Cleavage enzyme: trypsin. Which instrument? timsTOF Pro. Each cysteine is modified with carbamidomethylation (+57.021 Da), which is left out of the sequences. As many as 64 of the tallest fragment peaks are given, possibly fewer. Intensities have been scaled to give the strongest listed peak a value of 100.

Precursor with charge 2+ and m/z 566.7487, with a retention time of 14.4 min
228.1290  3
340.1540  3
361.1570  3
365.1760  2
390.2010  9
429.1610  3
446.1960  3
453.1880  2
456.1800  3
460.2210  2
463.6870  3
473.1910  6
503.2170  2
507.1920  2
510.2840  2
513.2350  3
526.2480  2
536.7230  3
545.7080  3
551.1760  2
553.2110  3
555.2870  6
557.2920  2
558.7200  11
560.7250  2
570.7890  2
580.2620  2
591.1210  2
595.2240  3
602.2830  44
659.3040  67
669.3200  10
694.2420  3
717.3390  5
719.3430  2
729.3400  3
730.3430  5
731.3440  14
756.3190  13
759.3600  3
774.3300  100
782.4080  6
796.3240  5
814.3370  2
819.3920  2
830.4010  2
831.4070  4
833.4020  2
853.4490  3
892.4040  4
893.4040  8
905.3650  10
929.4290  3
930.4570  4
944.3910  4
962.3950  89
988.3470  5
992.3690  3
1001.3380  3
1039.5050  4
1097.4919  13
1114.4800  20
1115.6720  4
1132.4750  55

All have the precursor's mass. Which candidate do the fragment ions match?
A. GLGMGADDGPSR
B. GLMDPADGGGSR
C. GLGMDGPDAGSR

C

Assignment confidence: secure, 99%
Fragment ions:
y8 774.3300
y10 962.3950
y7 659.3040
y6 602.2830
y8-H2O 756.3190
y9 905.3650
y4 390.2010
b9-H2O 796.3240
b3 228.1290
y9^2+ 453.1880
b9 814.3370